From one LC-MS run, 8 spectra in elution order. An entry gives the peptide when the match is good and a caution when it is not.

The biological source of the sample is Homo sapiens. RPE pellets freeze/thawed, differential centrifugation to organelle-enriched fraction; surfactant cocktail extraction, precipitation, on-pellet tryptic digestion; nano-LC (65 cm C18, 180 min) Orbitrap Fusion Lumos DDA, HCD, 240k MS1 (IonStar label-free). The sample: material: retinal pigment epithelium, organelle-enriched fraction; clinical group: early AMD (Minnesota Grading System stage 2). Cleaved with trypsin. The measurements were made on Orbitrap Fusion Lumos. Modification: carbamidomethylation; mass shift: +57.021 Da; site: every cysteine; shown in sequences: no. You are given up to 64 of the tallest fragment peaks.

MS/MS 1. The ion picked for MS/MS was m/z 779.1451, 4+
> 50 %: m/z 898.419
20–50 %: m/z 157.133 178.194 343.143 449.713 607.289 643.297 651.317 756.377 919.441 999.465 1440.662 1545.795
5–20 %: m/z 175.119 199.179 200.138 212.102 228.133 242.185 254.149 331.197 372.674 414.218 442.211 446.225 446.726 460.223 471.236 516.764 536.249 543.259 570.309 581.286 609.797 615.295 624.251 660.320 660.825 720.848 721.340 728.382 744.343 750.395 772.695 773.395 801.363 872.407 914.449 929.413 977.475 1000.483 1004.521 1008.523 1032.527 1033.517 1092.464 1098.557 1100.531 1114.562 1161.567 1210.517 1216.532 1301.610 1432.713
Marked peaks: y8 (898.42), y9 (999.47), b8 (919.44), y8++ (449.71), b7 (756.38), b12-H2O++ (651.32), y13 (1440.66), b6 (643.30), y5 (607.29), b14 (1545.80), a2 (157.13), int(PNM) (343.14), b9 (1032.53), int(PN) (212.10), int(PNMV) (442.21), y7 (801.36), b12++ iso1 (660.83), b10++ (581.29), b3-H2O (254.15), b12++ (660.32), b8++ (460.22), b10 (1161.57), y13++ (720.85), y6 (744.34), y11++ (615.30), b9++ (516.76), b11++ (609.80), int(LK) (242.19), y4 (536.25), int(KPNM) (471.24), b14++ (773.40), b13 (1432.71), int(PGHACT) (624.25), y6++ (372.67), a7 (728.38), b12-H2O (1301.61), int(PNMVT) (543.26), b18++ (1008.52)
ID: ALSD[-18.0106]HHIYLEGTLLKPNMVTPGHACTQK (70%) / ALS[-18.0106]DHHIYLEGTLLKPNMVTPGHACTQK (15%)
The peaks do not settle the modification site.

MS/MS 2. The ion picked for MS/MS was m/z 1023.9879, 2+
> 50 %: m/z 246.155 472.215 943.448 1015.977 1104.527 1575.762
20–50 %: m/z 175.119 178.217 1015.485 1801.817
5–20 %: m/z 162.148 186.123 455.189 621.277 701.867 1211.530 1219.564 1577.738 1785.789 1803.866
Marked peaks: y2 (246.16), b4 (472.22), y9 (1104.53), b9 (943.45), y14 (1575.76), precursor-NH3++ (1015.49), b16 (1801.82), y1 (175.12), y10 (1219.56), b4-NH3 (455.19)
ID: RAEDGSVIDYELID[-18.0106]QDAR (20%) / RAEDGSVIDYELIDQD[-18.0106]AR (20%) / another sequence or form (60%)
The peaks do not settle the modification site.

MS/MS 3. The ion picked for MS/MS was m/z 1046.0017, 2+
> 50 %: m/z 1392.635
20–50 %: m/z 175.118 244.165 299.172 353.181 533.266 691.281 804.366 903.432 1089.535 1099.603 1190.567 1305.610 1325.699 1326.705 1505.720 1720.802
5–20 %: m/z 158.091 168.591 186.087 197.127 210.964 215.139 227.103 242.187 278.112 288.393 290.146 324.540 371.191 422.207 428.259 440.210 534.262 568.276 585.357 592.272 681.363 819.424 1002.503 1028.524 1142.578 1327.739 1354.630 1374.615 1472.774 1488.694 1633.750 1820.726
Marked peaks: y13 (1392.64), y8 (903.43), y14 (1505.72), y6 (691.28), y7 (804.37), b3-H2O (353.18), y1 (175.12), y12 (1305.61), y11 (1190.57), y16 (1720.80), y10 (1089.54), y1-NH3 (158.09), y14-NH3 (1488.69), y9 (1002.50), y13-H2O (1374.62), b5-H2O (568.28), b6-H2O (681.36), b4-H2O (440.21), b3 (371.19), a2 (215.14)
ID: ELQSQISDTSVVLSMD[-18.0106]NSR (55%) / ELQSQISDTSVVLSMDNS[-18.0106]R (15%) / ELQSQISDTSVVLS[-18.0106]MDNSR (15%)
The peaks do not settle the modification site.

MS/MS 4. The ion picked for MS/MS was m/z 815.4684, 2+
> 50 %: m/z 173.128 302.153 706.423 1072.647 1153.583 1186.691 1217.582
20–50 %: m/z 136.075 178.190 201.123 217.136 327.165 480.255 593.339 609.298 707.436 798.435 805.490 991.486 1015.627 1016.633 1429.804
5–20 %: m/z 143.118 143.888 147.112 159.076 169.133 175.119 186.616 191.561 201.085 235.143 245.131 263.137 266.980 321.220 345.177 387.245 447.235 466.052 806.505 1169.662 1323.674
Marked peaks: a2 (173.13), y10 (1072.65), y11 (1186.69), y6 (706.42), b2 (201.12), y9 iso1 (1016.63), y9 (1015.63), y14 (1429.80), y7 (805.49), b4-H2O (327.17), y5 (593.34), y4 (480.26), y11-NH3 (1169.66), y1 (147.11), int(LD[-18.0106]HV) (447.24), b4 (345.18)
ID: TVSGVNGPLVILD[-18.0106]HVK (85%) / another sequence or form (15%)
Chemical formula: C74H124N20O21
Explained intensity: 51%
Bond coverage: 10 of 15

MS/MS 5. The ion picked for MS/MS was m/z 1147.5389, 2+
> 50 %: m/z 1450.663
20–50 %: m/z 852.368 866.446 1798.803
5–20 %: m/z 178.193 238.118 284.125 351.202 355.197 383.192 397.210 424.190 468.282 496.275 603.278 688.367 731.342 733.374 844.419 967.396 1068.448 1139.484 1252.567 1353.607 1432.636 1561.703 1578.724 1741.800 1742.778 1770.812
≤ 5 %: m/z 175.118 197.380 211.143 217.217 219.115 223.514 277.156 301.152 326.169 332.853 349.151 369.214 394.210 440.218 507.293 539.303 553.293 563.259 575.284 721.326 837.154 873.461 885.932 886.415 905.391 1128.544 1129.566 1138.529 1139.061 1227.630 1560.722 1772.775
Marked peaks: y13 (1450.66), y16 (1798.80), y7 (852.37), int(PS[+27.9949]AV) (383.19), y10 (1139.48), y14 (1578.72), y9 (1068.45), a5 (468.28), b4 (397.21), int(PS[+27.9949]AVGY) (603.28), y14-NH3 (1561.70), y15 (1741.80), y11 (1252.57), y12 (1353.61), y13-H2O (1432.64), y8 (967.40), b8 (844.42), b5 (496.28), int(PS[+27.9949]A) (284.13), a4 (369.21), b6 (553.29), int(GYQ) (349.15), y1 (175.12), precursor-H2O++ (1138.53), y4 (563.26), y6 (721.33), y14-H2O (1560.72), b3 (326.17), b2 (211.14)
ID: IPS[+27.9949]AVGYQPTLATDMGTMQER (75%) / [+27.9949]-IPSAVGYQPTLATDMGTMQER (10%) / another sequence or form (15%)
The peaks do not settle the modification site.

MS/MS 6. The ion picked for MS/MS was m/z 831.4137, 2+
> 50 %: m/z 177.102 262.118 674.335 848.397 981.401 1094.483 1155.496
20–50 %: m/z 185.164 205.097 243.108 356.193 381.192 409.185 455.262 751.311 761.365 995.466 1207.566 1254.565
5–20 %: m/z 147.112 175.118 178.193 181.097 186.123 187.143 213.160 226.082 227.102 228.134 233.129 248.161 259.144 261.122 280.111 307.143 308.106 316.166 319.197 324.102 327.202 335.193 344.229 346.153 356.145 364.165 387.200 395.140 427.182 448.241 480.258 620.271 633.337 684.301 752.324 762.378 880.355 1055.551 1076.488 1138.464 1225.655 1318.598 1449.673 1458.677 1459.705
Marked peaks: y10 (1094.48), y9 (981.40), a2 (185.16), y11 (1207.57), int(INQ) (356.19), y7 (751.31), b4 (455.26), y8 (880.36), b2 (213.16), y2 (248.16), y1 (147.11), y3 (335.19), y6 (620.27), b3 (327.20), y13 (1449.67), y12-NH3 (1318.60)
ID: VINQILTEMD[-18.0106]GMSTK (85%) / another sequence or form (15%)
Chemical formula: C70H120N18O24S2
Explained intensity: 29%
Bond coverage: 11 of 14

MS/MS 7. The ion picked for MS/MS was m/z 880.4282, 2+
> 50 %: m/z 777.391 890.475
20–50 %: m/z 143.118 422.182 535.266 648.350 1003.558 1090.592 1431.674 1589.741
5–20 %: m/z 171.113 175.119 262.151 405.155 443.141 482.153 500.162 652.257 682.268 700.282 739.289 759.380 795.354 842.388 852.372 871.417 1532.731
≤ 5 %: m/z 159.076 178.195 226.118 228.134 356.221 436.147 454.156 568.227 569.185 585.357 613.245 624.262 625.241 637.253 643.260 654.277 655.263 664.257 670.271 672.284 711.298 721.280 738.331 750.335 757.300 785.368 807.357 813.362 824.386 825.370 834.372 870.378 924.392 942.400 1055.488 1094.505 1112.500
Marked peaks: y6 (777.39), y7 (890.48), y4 (535.27), y9 (1090.59), y3 (422.18), y5 (648.35), y8 (1003.56), y12 (1431.67), y14 (1589.74), a2 (143.12), y2 (262.15), y13 (1532.73), b9-H2O (852.37), b2 (171.11), y1 (175.12), int(TD[-18.0106]ED) (443.14), y3-NH3 (405.16), b7-H2O (652.26), b8-H2O (739.29), precursor-H2O++ (871.42), y6-H2O (759.38), a9 (842.39), b3 (228.13), b7 (670.27), b11-H2O (1094.51), b9 (870.38), int(GT) (159.08), b8 (757.30), b11 (1112.50)
ID: GLGTD[-18.0106]EDSLIEIICSR (40%) / GLGTDED[-18.0106]SLIEIICSR (40%) / GLGTDE[-18.0106]DSLIEIICSR (5%)
The peaks do not settle the modification site.

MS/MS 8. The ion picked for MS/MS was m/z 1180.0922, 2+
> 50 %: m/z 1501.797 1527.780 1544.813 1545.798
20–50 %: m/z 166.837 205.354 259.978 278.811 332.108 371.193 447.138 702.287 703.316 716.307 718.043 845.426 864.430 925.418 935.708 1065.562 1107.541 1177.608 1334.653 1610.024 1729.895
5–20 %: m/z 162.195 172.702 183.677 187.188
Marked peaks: y13-NH3 (1527.78), y13 (1544.81), y7 (864.43), y9 (1107.54), y11 (1334.65), b7 (702.29), int(DSED) (447.14), int(DSE) (332.11), b4 (371.19)
ID: GVVDSEDLPLNISREMLQ[+0.9840]QSK (40%) / GVVDSEDLPLNISREMLQQ[+0.9840]SK (35%) / another sequence or form (25%)
The peaks do not settle the modification site.